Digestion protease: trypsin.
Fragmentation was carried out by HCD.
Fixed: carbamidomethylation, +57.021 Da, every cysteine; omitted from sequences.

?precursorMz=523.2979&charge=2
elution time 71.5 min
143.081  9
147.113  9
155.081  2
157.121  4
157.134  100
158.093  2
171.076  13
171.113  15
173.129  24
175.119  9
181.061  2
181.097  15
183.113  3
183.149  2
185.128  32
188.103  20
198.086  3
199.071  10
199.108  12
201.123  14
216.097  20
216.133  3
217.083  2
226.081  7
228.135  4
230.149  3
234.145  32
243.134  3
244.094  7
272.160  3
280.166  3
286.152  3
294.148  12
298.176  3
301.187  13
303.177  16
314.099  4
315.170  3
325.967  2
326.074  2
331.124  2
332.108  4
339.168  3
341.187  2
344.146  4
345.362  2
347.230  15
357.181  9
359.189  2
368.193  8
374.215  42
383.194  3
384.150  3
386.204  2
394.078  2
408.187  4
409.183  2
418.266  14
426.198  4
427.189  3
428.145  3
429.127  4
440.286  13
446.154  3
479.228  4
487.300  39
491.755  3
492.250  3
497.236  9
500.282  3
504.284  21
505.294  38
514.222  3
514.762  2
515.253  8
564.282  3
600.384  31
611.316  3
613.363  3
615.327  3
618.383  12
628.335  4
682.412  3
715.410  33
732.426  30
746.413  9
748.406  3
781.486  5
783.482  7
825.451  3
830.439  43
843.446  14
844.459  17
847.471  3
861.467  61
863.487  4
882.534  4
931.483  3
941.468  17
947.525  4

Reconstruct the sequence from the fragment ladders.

The precursor ion at m/z 523.2979 carries charge 2+, so its neutral mass is 1044.581 Da.

y series, read from the C-terminus, beginning at water plus a proton (19.018):
y1 147.113: +128.095 = K
y2 234.145: +87.032 = S
y3 347.230: +113.085 = L/I
y4 418.266: +71.036 = A
y5 505.294: +87.028 = S
y6 618.383: +113.089 = L/I
y7 732.426: +114.043 = N
y8 861.467: +129.041 = E
From the last y ion to the whole peptide (MH+): 184.12 = a mass that would fit A + L/I

Starting from a proton (1.007), the b series reads from the N-terminus:
b2 185.128: +184.121 = a mass that would fit A + L/I
b? 628.335: +443.207 = a stretch that the mass alone does not identify

Together the steps give <184.121>ENLSALSK, with each open stretch written as its mass. L stands for leucine or isoleucine, which have the same mass.

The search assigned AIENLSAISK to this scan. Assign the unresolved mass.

184.121 Da is AI, whose residues add up to 184.121.
Whole peptide: calculated 1044.582 Da, measured 1044.581.

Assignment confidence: 99%
Fragment annotation: y1 (147.113), a2 (157.134), b2 (185.128), y2-H2O (216.133), y2 (234.145), internal LSA (272.160), y3 (347.230), internal NLSA (386.204), y4 (418.266), y5 (505.294), y6 (618.383), b6 (628.335), y7 (732.426), y8 (861.467)
Apparently also in the isolation window: NTDDLLAGAR (2+), giving y1 (175.119), b2 (216.097), y3 (303.177), b3 (331.124), y4 (374.215), b4 (446.154), y5 (487.300), y6 (600.384), y7 (715.410), y8 (830.439), y9 (931.483)